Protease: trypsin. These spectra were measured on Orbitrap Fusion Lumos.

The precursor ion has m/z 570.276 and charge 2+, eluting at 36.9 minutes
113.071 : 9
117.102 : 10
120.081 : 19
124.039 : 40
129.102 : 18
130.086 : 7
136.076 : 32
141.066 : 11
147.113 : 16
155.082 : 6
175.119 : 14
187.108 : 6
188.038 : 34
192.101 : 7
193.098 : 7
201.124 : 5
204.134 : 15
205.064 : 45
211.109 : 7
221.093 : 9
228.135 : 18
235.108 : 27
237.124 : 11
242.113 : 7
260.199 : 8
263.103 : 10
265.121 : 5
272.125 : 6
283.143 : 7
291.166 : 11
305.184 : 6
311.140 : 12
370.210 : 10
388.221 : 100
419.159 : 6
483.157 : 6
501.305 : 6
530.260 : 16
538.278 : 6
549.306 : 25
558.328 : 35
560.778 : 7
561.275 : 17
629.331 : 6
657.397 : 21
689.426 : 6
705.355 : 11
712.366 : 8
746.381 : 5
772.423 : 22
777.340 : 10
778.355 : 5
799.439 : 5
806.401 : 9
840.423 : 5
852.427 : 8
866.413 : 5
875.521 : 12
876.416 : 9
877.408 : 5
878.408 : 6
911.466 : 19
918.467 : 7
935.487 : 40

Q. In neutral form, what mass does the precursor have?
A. 1138.537 Da [(m/z − 1.00728) × 2].

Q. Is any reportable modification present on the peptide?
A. Yes, specifically oxidation on M2.

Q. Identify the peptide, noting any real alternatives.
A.
1. GM(+15.99)YDVGLPSGK | confident, 99%

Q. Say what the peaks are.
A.
  129.102 y1-18
  130.086 y1-17
  136.076 imm Y
  141.066 b2-64
  147.113 y1
  187.108 y2-17
  204.134 y2
  205.064 b2
  242.113 int PSG
  272.125 int DVG
  291.166 y3
  370.210 y4-18
  388.221 y4
  419.159 b4-64
  483.157 b4
  501.305 y5
  538.278 parent-64^2+
  558.328 y6
  561.275 parent-18^2+
  657.397 y7
  772.423 y8
  918.467 y9-17
  935.487 y9

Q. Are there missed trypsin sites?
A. No site was missed.

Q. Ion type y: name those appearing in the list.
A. y1, y2, y3, y4, y5, y6, y7, y8 and y9.